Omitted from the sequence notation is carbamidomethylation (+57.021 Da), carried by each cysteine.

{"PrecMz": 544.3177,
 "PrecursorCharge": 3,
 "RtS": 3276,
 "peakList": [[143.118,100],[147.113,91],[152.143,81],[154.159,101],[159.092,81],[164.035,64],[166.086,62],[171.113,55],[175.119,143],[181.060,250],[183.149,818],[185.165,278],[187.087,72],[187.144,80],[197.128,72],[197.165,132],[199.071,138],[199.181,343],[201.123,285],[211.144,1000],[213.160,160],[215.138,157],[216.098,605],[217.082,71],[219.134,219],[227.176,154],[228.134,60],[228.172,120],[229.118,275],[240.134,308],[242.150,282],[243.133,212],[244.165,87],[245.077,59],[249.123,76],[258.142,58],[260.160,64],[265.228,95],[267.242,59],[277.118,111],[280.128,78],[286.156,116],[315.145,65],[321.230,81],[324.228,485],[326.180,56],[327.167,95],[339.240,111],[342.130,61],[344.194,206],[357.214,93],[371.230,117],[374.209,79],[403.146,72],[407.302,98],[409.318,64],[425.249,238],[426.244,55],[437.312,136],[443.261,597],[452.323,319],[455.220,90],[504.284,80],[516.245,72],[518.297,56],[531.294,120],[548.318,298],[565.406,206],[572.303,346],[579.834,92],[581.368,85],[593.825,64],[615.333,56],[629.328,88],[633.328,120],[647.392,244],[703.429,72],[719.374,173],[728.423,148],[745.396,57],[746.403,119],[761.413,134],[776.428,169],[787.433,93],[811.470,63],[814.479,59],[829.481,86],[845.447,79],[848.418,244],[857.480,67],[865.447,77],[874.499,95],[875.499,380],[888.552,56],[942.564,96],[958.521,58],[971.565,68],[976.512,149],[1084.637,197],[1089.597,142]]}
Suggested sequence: SQKVEFEKPLILLS
Match probability: 0.99
Modified residues: none
Molecular formula: C76H127N17O22
Monoisotopic mass: 1629.9342 Da
Precursor error: -1.8 ppm
Cleavages seen: 9 of 13
Measured neutral mass: 1629.931 Da
Termini: one end was not made by the enzyme
Marked peaks:
216.098,b2
443.261,b4
324.228,internal PLI
572.303,b5
452.323,internal KPLI
201.123,y2-H2O
848.418,b7
425.249,b4-H2O
219.134,y2
344.194,b3
719.374,b6
976.512,b8
199.071,b2-NH3
437.312,internal PLIL
339.240,internal KPL
327.167,b3-NH3
357.214,internal KVE
504.284,internal KVEF
593.825,b10²⁺
326.180,b3-H2O

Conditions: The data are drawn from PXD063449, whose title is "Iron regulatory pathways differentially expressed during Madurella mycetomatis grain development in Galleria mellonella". Species: Madurella mycetomatis. The sample: strain: MM55; material: mycelia; treatment: iron limitation; time: 7 days; medium: iron-deplete yeast nitrogen base with glucose and glutamine, pH 6.5; extract: SDS lysate, FASP tryptic digest. The protease here was trypsin. Acquisition details: instrument Q Exactive, fragmentation HCD.